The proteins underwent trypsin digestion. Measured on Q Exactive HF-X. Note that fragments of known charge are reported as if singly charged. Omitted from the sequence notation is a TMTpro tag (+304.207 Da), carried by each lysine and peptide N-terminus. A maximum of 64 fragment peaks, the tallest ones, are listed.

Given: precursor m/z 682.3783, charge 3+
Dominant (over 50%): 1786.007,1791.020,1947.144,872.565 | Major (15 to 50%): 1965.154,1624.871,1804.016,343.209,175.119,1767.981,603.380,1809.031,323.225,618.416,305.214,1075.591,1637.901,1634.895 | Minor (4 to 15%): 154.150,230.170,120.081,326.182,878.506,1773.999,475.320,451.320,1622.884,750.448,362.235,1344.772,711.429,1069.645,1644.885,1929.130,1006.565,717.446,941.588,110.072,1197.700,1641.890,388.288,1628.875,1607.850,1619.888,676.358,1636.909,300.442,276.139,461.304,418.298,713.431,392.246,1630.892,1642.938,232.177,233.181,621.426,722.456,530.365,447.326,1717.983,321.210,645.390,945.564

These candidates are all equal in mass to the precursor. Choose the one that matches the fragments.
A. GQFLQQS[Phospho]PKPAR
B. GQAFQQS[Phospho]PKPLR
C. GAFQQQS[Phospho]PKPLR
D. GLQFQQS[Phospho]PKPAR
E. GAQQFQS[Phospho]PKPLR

D

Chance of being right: 99%
Peak identities: 872.565: y5 | 343.209: y3 | 175.119: y1 | 603.380: b3 | 305.214: tag ion | 1075.591: b7-H3PO4 | 120.081: imm. F | 326.182: y3-NH3 | 878.506: b5 | 475.320: b2 | 750.448: b4 | 362.235: b1 | 1344.772: y9-H3PO4 | 1069.645: y7-H3PO4 | 1006.565: b6 | 941.588: y6-H3PO4 | 1197.700: y8-H3PO4 | 722.456: a4 | 447.326: a2